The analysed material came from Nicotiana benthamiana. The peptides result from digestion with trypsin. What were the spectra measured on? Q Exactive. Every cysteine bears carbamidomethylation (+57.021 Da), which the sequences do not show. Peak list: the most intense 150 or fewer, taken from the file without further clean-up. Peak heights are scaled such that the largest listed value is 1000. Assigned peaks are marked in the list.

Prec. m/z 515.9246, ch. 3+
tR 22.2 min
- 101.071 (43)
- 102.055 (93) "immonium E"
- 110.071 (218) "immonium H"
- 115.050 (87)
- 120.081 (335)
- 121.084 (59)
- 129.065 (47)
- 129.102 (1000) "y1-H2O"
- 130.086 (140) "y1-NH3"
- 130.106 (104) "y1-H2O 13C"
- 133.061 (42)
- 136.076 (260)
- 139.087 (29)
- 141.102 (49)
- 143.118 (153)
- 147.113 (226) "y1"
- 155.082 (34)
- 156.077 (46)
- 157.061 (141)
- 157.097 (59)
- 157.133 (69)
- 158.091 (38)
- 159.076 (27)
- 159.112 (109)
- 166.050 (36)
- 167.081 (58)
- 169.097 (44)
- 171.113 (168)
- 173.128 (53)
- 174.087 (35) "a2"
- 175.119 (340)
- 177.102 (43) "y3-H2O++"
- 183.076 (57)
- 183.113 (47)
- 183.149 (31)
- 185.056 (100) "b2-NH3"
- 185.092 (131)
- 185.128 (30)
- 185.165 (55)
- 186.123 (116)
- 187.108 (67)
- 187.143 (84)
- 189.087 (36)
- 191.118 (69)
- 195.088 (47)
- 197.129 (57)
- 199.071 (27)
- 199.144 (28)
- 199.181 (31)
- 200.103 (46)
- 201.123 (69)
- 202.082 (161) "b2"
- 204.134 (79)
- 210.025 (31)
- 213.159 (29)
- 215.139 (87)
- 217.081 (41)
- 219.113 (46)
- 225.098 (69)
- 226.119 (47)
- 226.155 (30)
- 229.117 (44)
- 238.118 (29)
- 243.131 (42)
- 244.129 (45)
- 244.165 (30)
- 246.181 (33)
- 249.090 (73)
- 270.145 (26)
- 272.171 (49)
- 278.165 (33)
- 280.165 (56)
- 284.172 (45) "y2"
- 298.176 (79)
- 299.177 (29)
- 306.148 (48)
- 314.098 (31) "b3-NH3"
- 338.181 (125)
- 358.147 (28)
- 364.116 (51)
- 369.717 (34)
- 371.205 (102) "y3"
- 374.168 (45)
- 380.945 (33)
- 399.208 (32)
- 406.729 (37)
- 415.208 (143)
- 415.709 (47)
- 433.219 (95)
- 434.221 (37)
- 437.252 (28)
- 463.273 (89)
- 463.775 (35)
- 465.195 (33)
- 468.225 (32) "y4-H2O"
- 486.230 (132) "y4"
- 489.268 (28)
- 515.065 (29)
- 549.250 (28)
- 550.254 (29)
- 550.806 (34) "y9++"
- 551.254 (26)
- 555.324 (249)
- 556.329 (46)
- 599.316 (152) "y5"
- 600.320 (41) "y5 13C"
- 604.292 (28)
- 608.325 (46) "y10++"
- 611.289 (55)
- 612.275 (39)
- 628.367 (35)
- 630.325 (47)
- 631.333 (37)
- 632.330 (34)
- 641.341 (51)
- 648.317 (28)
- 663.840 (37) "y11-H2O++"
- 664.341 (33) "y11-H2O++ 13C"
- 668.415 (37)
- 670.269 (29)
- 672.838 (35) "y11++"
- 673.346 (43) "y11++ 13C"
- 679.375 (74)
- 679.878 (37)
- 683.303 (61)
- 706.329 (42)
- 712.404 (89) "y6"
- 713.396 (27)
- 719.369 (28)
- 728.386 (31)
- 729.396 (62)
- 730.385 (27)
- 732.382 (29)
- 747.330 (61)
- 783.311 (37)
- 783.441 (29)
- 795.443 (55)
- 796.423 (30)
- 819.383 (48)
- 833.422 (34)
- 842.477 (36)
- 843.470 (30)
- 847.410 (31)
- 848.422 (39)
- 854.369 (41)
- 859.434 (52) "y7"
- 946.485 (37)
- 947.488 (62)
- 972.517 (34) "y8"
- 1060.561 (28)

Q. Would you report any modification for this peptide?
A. Reportable modification: yes; oxidation on M7.

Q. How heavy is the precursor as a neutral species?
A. Neutral mass: 1544.752 Da; formula: (m/z − 1.00728) × 3.

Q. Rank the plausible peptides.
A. SNEDKIM[+15.9949]ILDSHK 0.99
Likely co-fragmented peptide: GKPSIIVDKDDGLGK [z=3] - b2 186.123; y2 204.134; y5 489.268; y6 604.292; y8 847.410; y9 946.485